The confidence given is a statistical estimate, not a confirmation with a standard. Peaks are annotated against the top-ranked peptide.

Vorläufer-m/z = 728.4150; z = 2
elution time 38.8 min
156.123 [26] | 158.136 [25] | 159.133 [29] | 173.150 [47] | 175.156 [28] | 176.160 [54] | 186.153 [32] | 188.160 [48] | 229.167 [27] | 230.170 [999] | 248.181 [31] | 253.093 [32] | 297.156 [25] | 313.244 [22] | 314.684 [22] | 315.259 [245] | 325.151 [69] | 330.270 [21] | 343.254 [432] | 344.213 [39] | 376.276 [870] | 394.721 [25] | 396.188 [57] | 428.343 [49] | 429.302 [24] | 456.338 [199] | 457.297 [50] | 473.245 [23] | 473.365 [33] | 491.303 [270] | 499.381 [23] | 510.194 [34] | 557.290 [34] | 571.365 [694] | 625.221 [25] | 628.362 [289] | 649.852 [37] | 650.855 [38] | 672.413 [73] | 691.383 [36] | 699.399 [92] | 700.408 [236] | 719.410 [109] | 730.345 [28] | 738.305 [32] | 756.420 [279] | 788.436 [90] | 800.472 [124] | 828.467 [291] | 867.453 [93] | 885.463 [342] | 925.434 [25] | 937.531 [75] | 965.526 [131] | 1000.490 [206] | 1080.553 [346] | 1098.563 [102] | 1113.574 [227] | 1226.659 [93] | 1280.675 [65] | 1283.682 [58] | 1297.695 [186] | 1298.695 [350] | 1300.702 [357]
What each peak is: 230.170 (intact tag) | 253.093 (internal HD) | 315.259 (a1) | 343.254 (b1) | 376.276 (y1) | 428.343 (a2) | 456.338 (b2) | 491.303 (y2) | 557.290 (y8 2+) | 571.365 (b3) | 628.362 (y3) | 672.413 (a4) | 699.399 (y4) | 700.408 (b4) | 719.410 (parent-H2O 2+) | 756.420 (y5) | 800.472 (a6) | 828.467 (b6) | 867.453 (y6-H2O) | 885.463 (y6) | 937.531 (a7) | 965.526 (b7) | 1000.490 (y7) | 1080.553 (b8) | 1113.574 (y8)
Peptide call: [TMT6plex]-LLDEGAHDK[TMT6plex] [99%]
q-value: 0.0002; Observed mass: 1454.815 Da; Order taken from the database: none

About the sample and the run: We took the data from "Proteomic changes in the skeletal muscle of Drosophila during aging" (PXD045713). The sample analysed here came from Drosophila melanogaster. Recorded for this sample: run type: fraction series; strain: w1118; material: thorax (skeletal muscle), male; mixed conditions: age 1 week and 8 weeks; fraction: 12. The peptides come from proteins digested with trypsin. Instrument = Orbitrap Fusion; fragmentation = HCD.